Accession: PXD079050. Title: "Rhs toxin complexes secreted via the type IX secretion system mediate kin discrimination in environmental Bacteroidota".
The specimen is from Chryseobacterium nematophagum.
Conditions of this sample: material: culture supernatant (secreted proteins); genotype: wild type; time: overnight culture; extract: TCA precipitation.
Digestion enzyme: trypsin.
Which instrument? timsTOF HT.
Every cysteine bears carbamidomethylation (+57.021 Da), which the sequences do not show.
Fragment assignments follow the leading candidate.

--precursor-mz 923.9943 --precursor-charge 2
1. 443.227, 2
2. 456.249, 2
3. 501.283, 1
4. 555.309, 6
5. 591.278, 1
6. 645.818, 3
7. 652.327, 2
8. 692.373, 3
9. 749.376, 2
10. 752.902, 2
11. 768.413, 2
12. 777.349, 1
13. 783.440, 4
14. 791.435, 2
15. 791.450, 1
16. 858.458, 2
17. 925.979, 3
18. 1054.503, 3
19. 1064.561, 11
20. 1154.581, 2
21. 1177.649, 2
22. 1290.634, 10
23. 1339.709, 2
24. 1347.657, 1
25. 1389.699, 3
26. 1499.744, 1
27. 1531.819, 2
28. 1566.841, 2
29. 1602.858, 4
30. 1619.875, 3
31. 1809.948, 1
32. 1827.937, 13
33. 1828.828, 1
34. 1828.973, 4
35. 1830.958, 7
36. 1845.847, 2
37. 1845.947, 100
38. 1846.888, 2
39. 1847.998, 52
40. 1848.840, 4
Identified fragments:
y7	768.413
y10	1064.561
y11	1177.649
y15	1619.875
b4	443.227
b7	783.440
y15-NH3	1602.858
y16-NH3++	858.458
Match: NISQLNIPQAGGGFFKR [0.90]
Theoretical neutral mass: 1845.9850 Da | Error: -5.9 ppm | Intensity explained: 11% | Bond coverage: 5 of 16 | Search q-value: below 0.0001 | Measured neutral mass: 1845.974 Da